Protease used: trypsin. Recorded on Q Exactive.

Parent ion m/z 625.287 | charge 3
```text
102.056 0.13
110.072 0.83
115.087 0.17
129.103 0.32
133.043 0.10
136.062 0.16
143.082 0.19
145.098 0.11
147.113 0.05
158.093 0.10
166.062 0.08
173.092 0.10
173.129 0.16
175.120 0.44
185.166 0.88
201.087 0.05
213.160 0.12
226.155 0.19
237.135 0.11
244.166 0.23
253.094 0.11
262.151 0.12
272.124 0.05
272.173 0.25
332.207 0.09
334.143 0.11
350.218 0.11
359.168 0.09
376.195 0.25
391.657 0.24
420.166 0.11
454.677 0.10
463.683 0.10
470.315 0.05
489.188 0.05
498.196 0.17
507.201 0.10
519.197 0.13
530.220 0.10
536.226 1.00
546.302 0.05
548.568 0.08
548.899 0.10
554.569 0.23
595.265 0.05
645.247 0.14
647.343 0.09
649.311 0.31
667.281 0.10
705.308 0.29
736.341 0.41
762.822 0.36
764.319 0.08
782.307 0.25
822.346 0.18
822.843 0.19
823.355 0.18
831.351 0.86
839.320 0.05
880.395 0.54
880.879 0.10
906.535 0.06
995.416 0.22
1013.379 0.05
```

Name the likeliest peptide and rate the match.
LVHDREEDGSSIC[Carbamidomethyl]NSR
ID confidence: firm

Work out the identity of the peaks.
imm E (102.056); imm H (110.072); imm C(cam) (133.043); y1-NH3 (158.093); y1 (175.120); a2 (185.166); b2 (213.160); internal-VH (237.135); internal-HD (253.094); y2 (262.151); b3-H2O (332.207); b3 (350.218); y3-NH3 (359.168); y3 (376.195); y4-NH3 (519.197); internal-DREE (530.220); y4 (536.226); y14³⁺ (554.569); y5 (649.311); y12²⁺ (705.308); y6 (736.341); y13²⁺ (762.822); y14-H2O²⁺ (822.346); y14-NH3²⁺ (822.843); y14²⁺ (831.351); y8 (880.395); y15²⁺ (880.879); y9 (995.416)